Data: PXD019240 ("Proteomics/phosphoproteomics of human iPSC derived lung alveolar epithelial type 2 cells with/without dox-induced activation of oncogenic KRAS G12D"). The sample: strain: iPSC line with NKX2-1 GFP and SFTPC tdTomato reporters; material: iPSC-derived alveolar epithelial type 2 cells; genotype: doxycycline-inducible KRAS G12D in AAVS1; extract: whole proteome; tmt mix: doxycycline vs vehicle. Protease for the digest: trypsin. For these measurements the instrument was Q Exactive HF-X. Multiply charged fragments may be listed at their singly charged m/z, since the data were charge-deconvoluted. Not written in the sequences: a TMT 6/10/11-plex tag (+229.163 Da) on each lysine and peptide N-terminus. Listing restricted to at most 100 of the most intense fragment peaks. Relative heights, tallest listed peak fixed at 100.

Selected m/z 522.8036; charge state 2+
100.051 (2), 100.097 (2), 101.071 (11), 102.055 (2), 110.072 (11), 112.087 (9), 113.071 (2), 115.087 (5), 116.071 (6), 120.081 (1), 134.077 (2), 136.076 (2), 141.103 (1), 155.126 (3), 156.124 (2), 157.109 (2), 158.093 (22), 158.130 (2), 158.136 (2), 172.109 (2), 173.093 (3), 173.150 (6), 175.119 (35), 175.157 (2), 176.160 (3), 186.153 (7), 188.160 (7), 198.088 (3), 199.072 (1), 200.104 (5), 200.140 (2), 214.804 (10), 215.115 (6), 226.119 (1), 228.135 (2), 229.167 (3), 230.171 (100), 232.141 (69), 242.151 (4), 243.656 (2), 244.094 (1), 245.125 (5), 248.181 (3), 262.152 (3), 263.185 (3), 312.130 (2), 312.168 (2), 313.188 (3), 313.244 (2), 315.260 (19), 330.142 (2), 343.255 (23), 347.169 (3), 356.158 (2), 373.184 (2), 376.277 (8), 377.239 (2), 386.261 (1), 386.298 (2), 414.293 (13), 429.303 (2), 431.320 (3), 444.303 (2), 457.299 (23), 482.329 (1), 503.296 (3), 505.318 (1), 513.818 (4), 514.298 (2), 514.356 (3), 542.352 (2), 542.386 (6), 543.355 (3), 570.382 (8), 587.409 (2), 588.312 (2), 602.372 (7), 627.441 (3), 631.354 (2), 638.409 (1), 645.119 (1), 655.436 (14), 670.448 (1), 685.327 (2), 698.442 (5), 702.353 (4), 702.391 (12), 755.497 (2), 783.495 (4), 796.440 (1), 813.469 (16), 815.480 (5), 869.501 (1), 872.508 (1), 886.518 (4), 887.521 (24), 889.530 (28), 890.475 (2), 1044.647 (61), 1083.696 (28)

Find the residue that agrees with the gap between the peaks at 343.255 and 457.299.
Gap of 114.044 observed, consistent with residue mass 114.043 for asparagine (N).

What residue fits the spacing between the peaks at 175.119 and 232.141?
It works out to 57.022, which fits glycine (G) (residue mass 57.021).

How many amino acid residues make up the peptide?
The peptide is 7 residues long.

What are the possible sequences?
LNLQDGR [95%]

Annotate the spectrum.
imm(Q) 101.071, imm(R-17) 112.087, y1-18 157.109, y1-17 158.093, y1 175.119, y2-17 215.115, intact tag 230.171, y2 232.141, a1 315.260, y3-17 330.142, b1 343.255, y3 347.169, a2 429.303, b2 457.299, a3 542.386, b3 570.382, y5 588.312, a4 670.448, y6-17 685.327, b4 698.442, y6 702.353, b5-17 796.440, b5 813.469

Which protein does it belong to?
TBC1 domain family member 4 (TBC1D4, O60343), residues 654 to 660.

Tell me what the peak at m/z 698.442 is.
m/z 698.442: b4, the first 4 residues (LNLQ), charge 1+.

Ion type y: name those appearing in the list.
y1, y2, y3, y5 and y6.